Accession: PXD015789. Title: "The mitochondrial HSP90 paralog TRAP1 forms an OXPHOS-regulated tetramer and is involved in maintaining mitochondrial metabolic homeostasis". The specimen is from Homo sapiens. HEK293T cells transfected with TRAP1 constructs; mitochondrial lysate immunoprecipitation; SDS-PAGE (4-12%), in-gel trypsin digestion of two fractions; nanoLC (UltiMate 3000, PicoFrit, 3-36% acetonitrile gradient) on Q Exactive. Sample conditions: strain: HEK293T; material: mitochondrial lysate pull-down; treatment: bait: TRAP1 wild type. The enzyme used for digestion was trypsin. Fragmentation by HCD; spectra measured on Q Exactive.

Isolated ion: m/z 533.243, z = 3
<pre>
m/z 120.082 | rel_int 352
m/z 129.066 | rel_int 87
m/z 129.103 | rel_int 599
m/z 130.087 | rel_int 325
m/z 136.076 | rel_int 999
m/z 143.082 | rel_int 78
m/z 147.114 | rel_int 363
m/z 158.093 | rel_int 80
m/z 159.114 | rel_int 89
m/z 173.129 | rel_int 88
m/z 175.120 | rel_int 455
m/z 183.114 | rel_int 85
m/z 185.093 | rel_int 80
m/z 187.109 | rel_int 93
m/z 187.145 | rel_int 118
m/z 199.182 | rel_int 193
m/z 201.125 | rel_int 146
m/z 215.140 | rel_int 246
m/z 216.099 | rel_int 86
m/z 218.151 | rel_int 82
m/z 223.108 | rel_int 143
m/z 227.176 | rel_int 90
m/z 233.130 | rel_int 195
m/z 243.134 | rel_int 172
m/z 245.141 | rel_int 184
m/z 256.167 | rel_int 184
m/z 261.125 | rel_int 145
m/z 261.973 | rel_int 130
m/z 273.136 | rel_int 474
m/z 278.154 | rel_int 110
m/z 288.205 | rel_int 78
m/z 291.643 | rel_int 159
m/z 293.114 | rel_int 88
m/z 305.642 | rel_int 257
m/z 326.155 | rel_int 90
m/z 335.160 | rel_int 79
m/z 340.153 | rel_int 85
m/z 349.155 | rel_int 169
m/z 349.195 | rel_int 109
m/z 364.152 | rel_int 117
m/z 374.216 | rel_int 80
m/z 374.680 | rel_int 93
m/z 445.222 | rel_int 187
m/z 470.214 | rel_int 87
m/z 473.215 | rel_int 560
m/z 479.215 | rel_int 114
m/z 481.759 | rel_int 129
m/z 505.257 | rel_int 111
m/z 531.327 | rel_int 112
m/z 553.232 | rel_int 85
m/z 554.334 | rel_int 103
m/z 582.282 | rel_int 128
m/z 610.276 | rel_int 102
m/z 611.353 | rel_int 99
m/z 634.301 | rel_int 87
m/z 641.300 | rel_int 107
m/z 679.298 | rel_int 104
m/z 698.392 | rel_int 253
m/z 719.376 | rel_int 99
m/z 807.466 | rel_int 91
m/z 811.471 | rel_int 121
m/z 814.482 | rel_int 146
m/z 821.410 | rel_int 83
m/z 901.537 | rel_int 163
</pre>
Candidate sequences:
  HLAEHSPYYEAMK with a sodium ion in place of a proton (+21.982 Da) (unlocalised) - 90%
Protein match: Heat shock protein 75 kDa, mitochondrial (TRAP1, Q12931)
Position in protein: 506-518
Taxon: Homo sapiens
Ions assigned:
<pre>
m/z 120.082 | rel_int 352 | annotation ?
m/z 129.066 | rel_int 87 | annotation ?
m/z 129.103 | rel_int 599 | annotation y1-H2O
m/z 130.087 | rel_int 325 | annotation y1-NH3
m/z 136.076 | rel_int 999 | annotation immonium Y
m/z 143.082 | rel_int 78 | annotation ?
m/z 147.114 | rel_int 363 | annotation y1
m/z 158.093 | rel_int 80 | annotation ?
m/z 159.114 | rel_int 89 | annotation ?
m/z 173.129 | rel_int 88 | annotation ?
m/z 175.120 | rel_int 455 | annotation ?
m/z 183.114 | rel_int 85 | annotation ?
m/z 185.093 | rel_int 80 | annotation ?
m/z 187.109 | rel_int 93 | annotation ?
m/z 187.145 | rel_int 118 | annotation ?
m/z 199.182 | rel_int 193 | annotation ?
m/z 201.125 | rel_int 146 | annotation ?
m/z 215.140 | rel_int 246 | annotation ?
m/z 216.099 | rel_int 86 | annotation ?
m/z 218.151 | rel_int 82 | annotation ?
m/z 223.108 | rel_int 143 | annotation ?
m/z 227.176 | rel_int 90 | annotation ?
m/z 233.130 | rel_int 195 | annotation ?
m/z 243.134 | rel_int 172 | annotation ?
m/z 245.141 | rel_int 184 | annotation ?
m/z 256.167 | rel_int 184 | annotation ?
m/z 261.125 | rel_int 145 | annotation y2-NH3
m/z 261.973 | rel_int 130 | annotation ?
m/z 273.136 | rel_int 474 | annotation ?
m/z 278.154 | rel_int 110 | annotation y2
m/z 288.205 | rel_int 78 | annotation ?
m/z 291.643 | rel_int 159 | annotation ?
m/z 293.114 | rel_int 88 | annotation ?
m/z 305.642 | rel_int 257 | annotation b5++
m/z 326.155 | rel_int 90 | annotation ?
m/z 335.160 | rel_int 79 | annotation ?
m/z 340.153 | rel_int 85 | annotation b6-H2O++
m/z 349.155 | rel_int 169 | annotation b6++
m/z 349.195 | rel_int 109 | annotation y3
m/z 364.152 | rel_int 117 | annotation int(YEA)
m/z 374.216 | rel_int 80 | annotation ?
m/z 374.680 | rel_int 93 | annotation ?
m/z 445.222 | rel_int 187 | annotation a4
m/z 470.214 | rel_int 87 | annotation b8-H2O++
m/z 473.215 | rel_int 560 | annotation b4
m/z 479.215 | rel_int 114 | annotation b8++
m/z 481.759 | rel_int 129 | annotation ?
m/z 505.257 | rel_int 111 | annotation ?
m/z 531.327 | rel_int 112 | annotation ?
m/z 553.232 | rel_int 85 | annotation int(PYYE)
m/z 554.334 | rel_int 103 | annotation ?
m/z 582.282 | rel_int 128 | annotation a5
m/z 610.276 | rel_int 102 | annotation b5
m/z 611.353 | rel_int 99 | annotation ?
m/z 634.301 | rel_int 87 | annotation ?
m/z 641.300 | rel_int 107 | annotation y5
m/z 679.298 | rel_int 104 | annotation b6-H2O
m/z 698.392 | rel_int 253 | annotation ?
m/z 719.376 | rel_int 99 | annotation ?
m/z 807.466 | rel_int 91 | annotation ?
m/z 811.471 | rel_int 121 | annotation ?
m/z 814.482 | rel_int 146 | annotation ?
m/z 821.410 | rel_int 83 | annotation ?
m/z 901.537 | rel_int 163 | annotation ?
</pre>